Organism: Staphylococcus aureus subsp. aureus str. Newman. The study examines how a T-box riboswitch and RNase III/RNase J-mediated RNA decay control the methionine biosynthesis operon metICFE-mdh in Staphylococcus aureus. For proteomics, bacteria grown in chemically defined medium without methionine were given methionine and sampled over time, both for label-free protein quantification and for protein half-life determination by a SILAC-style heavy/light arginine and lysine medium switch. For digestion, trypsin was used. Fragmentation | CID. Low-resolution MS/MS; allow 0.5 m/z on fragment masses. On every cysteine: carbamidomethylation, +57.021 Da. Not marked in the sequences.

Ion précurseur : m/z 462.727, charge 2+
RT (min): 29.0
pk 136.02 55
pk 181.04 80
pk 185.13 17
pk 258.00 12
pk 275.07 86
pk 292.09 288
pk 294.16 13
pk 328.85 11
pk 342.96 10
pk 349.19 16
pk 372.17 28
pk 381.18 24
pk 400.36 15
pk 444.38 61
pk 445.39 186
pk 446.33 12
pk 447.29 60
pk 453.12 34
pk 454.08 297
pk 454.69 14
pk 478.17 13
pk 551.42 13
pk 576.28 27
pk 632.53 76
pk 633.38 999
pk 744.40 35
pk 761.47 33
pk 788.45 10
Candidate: YQGEYVR[+10.0083]
Match confidence: 99%
Also possible: none in contention
Elemental formula: C35[13C]6H59N7[15N]4O13
Calculated mass: 923.4377 Da
Intensity explained: 64%
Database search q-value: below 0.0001
Species: Staphylococcus aureus
Measured neutral mass: 923.439 Da
Labelled peaks: 633.38 [y(5)]; 292.09 [b(2)]; 275.07 [b(2)-NH3]; 447.29 [y(3)]; 744.40 [y(6)-NH3]; 761.47 [y(6)]; 372.17 [y(6)-H2O++]; 576.28 [y(4)]; 381.18 [y(6)++]; 185.13 [y(1)]; 349.19 [b(3)]; 478.17 [b(4)]